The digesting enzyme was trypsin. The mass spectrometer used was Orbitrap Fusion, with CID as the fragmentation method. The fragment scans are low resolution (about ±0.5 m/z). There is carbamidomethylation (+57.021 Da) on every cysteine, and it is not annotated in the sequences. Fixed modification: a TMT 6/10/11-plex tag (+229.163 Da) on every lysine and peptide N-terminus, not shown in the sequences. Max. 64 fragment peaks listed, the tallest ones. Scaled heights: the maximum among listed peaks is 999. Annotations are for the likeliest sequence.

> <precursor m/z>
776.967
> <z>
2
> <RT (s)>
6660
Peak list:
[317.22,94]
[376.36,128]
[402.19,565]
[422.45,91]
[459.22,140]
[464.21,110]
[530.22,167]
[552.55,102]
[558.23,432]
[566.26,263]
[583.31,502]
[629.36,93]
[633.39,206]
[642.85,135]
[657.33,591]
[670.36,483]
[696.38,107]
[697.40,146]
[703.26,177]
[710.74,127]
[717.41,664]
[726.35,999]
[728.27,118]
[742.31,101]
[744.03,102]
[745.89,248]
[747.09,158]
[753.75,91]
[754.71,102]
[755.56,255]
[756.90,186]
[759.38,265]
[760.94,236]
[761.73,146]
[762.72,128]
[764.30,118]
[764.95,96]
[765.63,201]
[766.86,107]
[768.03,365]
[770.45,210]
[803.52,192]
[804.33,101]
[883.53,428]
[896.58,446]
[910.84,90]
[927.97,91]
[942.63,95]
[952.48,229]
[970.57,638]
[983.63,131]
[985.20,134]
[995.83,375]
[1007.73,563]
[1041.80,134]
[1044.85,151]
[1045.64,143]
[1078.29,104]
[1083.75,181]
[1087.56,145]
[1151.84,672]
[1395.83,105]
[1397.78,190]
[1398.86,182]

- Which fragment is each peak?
  y5 583.31 | y6 670.36 | y8 896.58 | y9 995.83 | y11 1151.84 | b2 402.19 | b3 459.22 | b4 558.23 | b5 657.33 | b6 770.45 | b7 883.53 | b8 970.57 | b12^2+ 717.41 | b8-18 952.48 | a4 530.22 | a5 629.36 | precursor-18^2+ 768.03

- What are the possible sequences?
  GDGVVLISPPLRT
Confidence: 99%